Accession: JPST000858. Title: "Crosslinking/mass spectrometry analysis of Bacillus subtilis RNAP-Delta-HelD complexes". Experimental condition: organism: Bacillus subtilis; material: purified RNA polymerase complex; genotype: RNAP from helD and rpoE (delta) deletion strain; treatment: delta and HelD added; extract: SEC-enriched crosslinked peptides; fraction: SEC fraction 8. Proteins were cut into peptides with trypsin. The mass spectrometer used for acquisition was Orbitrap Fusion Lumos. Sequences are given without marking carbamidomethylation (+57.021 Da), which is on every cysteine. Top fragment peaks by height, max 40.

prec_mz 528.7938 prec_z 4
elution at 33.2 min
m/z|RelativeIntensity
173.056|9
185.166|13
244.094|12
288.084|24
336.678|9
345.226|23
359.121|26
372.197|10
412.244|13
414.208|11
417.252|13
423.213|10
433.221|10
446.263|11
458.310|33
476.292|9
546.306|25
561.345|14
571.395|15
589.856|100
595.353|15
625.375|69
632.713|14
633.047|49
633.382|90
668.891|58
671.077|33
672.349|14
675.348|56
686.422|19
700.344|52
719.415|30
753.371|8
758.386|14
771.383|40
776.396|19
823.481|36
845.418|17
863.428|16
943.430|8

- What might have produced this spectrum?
  ERFLETSAGGLKHDIIGLR - almost certain, 99%

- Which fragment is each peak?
  y3+ +GLR 345.226
y4+ +I 458.310
y5+ +I 571.395
y6+ +D 686.422
y7+ +H 823.481
y7++ 412.244
y8++ +K 476.292
y10++ +GL 561.345
y11++ +G 589.856
y12++ +A 625.375
y12+++ 417.252
y13++ +S 668.891
y13+++ 446.263
y14++ +T 719.415
b3+ +ERF 433.221
b4+ +L 546.306
b5+ +E 675.348
b6+ +T 776.396
b7+ +S 863.428
b6-H2O+ 758.386
b7-H2O+ 845.418
b7-H2O++ 423.213